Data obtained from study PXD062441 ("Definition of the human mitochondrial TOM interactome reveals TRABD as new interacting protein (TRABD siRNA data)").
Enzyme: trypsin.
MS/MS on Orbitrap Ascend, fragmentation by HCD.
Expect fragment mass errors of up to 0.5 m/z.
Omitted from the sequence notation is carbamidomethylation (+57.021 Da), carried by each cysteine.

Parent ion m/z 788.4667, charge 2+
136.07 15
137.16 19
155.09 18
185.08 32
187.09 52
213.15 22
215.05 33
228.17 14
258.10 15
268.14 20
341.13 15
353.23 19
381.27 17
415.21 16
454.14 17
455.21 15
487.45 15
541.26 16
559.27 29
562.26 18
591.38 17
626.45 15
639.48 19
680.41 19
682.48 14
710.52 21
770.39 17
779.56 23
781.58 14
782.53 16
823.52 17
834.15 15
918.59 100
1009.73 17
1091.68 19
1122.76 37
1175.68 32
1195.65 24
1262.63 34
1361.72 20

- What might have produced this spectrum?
  1. IVLQGNQLAALTQAK(+8) (99%)

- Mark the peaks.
  y11 1122.76 | a2 185.08 | precursor-18^2 779.56 | b2 213.15 | y7 710.52 | y1-18 137.16 | y6 639.48 | y11^2 562.26 | y1 155.09 | y8 823.52 | b4 454.14 | y13^2 682.48

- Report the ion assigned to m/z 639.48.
  Peak at m/z 639.48, assigned y6: the last 6 residues (ALTQAK), charge 1+.

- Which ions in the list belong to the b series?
  b2 and b4.

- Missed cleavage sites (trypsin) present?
  Zero missed sites.

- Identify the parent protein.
  Chromodomain-helicase-DNA-binding protein 8 (CHD8, Q9HCK8), residues 314 to 328.